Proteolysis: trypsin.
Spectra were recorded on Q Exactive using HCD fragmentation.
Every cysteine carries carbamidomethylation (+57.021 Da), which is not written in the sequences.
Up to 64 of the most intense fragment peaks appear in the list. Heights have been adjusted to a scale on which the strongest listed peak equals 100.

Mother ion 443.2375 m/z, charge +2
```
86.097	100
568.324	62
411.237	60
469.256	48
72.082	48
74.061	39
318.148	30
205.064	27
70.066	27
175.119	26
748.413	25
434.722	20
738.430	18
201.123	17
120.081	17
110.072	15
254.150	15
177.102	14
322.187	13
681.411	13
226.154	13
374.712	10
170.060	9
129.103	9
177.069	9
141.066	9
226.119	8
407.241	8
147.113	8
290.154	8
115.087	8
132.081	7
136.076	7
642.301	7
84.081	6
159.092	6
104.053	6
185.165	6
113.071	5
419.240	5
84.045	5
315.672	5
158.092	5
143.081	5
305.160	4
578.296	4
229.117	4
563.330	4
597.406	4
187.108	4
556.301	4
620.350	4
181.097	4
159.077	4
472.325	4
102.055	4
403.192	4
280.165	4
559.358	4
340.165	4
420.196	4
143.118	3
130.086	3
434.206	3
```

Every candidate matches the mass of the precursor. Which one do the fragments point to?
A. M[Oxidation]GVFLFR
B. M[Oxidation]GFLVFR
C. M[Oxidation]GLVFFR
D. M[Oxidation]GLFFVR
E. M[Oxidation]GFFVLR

It is C, M[Oxidation]GLVFFR.

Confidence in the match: almost certain, 99%
Ion assignments: 72.082 (imm V) | 86.097 (imm L/I) | 104.053 (imm M) | 120.081 (imm F) | 141.066 (b2-CH4SO) | 158.092 (y1-NH3) | 175.119 (y1) | 177.069 (a2) | 205.064 (b2) | 254.150 (b3-CH4SO) | 290.154 (a3) | 305.160 (y2-NH3) | 318.148 (b3) | 322.187 (y2) | 411.237 (precursor-CH4SO^2) | 434.722 (precursor-NH3^2) | 469.256 (y3) | 568.324 (y4) | 681.411 (y5) | 738.430 (y6)